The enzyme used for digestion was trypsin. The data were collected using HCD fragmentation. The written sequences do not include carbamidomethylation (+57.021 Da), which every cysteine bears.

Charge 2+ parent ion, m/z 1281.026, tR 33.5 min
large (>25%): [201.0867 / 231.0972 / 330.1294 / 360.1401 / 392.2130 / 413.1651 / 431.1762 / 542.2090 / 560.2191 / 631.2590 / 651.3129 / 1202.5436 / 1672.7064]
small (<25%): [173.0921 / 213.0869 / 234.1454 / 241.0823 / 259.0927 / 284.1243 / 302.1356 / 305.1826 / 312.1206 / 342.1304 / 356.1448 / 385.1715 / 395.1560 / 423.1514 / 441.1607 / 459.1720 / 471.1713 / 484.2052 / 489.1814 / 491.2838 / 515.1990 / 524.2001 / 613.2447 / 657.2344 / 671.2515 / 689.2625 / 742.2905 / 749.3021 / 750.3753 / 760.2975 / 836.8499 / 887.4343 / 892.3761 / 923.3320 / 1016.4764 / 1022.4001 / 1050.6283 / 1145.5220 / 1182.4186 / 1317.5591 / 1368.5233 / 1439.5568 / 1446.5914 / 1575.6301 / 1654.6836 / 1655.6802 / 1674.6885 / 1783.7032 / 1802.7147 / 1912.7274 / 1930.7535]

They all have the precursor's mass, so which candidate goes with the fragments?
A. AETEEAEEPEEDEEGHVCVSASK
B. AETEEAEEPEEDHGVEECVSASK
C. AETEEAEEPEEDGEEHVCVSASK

C.

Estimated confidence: high
Labelled peaks: a2 173.0921, b2 201.0867, internal-ET-H2O 213.0869, internal-ET 231.0972, y2 234.1454, internal-EE-H2O 241.0823, internal-EE 259.0927, b3-H2O 284.1243, b3 302.1356, y3 305.1826, internal-EEA-H2O 312.1206, internal-EEA 330.1294, internal-ETE-H2O 342.1304, internal-EEP 356.1448, internal-ETE 360.1401, y4 392.2130, b4-H2O 413.1651, b4 431.1762, internal-EEAE 459.1720, internal-PEED 471.1713, internal-ETEE 489.1814, y5 491.2838, b5-H2O 542.2090, b5 560.2191, b6-H2O 613.2447, b6 631.2590, y6 651.3129, internal-PEEDGE 657.2344, b7-H2O 742.2905, y7 750.3753, b7 760.2975, y15^2 836.8499, y8 887.4343, y16-H2O^2 892.3761, y9 1016.4764, y10 1145.5220, y11 1202.5436, y12 1317.5591, y13 1446.5914, y14 1575.6301, y15-H2O 1654.6836, y15-NH3 1655.6802, y15 1672.7064